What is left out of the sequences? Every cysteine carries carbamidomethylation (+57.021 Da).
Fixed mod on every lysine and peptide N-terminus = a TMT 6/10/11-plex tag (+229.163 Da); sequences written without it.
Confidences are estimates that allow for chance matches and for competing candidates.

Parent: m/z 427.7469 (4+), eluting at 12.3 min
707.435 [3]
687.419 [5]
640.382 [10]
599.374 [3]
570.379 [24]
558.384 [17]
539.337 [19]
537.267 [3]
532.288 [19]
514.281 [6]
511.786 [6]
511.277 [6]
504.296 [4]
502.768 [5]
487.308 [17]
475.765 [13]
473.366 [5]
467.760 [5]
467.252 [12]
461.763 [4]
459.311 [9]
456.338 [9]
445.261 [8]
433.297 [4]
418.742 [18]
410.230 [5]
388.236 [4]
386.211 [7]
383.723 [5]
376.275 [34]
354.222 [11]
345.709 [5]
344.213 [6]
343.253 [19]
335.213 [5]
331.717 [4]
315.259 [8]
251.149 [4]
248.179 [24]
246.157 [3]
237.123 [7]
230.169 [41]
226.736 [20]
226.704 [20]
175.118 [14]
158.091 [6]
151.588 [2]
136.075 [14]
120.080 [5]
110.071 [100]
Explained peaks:
m/z 376.275: y1 +K
m/z 459.311: y2 +T[Dehydrated]
m/z 558.384: y3 +V
m/z 687.419: y4 +E
m/z 344.213: y4 2+
m/z 343.253: b1 +L
m/z 456.338: b2 +I
m/z 570.379: b3 +N
m/z 707.435: b4 +H
m/z 354.222: b4 2+
m/z 418.742: b5 2+ +E
m/z 475.765: b6 2+ +N
m/z 511.277: b7 2+ +A
m/z 335.213: y4-H2O 2+
m/z 345.709: b4-NH3 2+
m/z 410.230: b5-NH3 2+
m/z 467.252: b6-NH3 2+
m/z 502.768: b7-NH3 2+
m/z 315.259: a1
m/z 110.071: imm. H
m/z 230.169: whole tag
m/z 467.760: b6-NH3 2+ M+1
m/z 511.786: b7 2+ M+1
Peptide call: LINHENAEVT[Dehydrated]K
Certainty: high
Modified residues: dehydration on T10; Precursor mass error: -8.0 ppm; Bonds covered: 10 of 10; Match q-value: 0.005; Neutral mass: 1706.958 Da

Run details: Sample from Arabidopsis thaliana. The sample: material: whole seedlings. Peptides were produced with trypsin as the protease. The peptide ions were fragmented by HCD; the mass spectrometer was Q Exactive.